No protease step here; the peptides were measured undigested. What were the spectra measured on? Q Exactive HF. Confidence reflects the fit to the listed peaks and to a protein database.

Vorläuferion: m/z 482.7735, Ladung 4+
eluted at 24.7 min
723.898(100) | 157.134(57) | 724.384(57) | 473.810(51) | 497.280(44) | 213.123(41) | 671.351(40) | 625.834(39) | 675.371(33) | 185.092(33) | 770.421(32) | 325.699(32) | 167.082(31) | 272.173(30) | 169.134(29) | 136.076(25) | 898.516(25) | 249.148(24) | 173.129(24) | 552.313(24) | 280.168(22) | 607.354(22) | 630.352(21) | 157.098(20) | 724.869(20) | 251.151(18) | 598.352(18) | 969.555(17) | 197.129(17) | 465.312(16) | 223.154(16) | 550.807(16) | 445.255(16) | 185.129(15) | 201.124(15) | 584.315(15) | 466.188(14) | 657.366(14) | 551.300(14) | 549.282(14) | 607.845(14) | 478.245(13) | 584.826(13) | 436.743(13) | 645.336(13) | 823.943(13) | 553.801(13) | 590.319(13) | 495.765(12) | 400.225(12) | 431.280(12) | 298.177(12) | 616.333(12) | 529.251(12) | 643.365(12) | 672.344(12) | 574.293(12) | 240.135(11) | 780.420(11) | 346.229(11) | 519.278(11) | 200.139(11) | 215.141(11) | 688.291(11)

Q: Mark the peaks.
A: 157.134 is a2, 185.129 is b2, 249.148 is y4^2, 272.173 is y2, 280.168 is int(LPS-18), 298.177 is int(LPS), 400.225 is y3, 436.743 is y17^4, 478.245 is int(PVGSH), 497.280 is y4, 549.282 is int(PVGSHA), 553.801 is y10^2, 584.315 is y5, 625.834 is y12^2, 643.365 is precursor^3, 671.351 is y6, 675.371 is y13^2, 723.898 is y14^2, 770.421 is y7, 823.943 is y16^2, 898.516 is y8, 969.555 is y9

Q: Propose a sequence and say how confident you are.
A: ALPSLPVGSHAKVSSPQPR
Assignment confidence: 0.99